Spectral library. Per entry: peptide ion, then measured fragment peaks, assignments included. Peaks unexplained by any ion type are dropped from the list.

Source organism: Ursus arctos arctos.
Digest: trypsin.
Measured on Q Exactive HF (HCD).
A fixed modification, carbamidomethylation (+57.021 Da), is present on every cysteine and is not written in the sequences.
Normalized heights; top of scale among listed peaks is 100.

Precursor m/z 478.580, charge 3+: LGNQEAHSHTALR
660.825 100 [y12++]
684.380 98 [y6+]
821.440 61 [y7+]
652.313 55 [y12-NH3++]
597.348 51 [y5+]
892.476 47 [y8+]
110.072 46 [Imm-H]
566.782 45 [y10-NH3++]
460.288 40 [y4+]
175.119 40 [y1+]
411.223 30 [y7++]
632.315 30 [y11++]
171.113 29 [b2+]
446.742 27 [y8++]
566.288 25 [y10-H2O++]
1021.517 24 [y9+]
502.259 21 [y9-H2O++]
651.818 21 [y12-H2O++]
143.118 19 [a2+]
402.217 18 [y7-H2O++]
511.263 17 [y9++]
101.071 17 [Imm-Q]
243.110 16 [int. NQ]
359.240 15 [y3+]
209.104 12 [int. AH]
300.130 11 [int. GNQ]
225.098 11 [int. HS]
575.293 11 [y10++]
172.072 10 [int. GN]
Assignment confidence: secure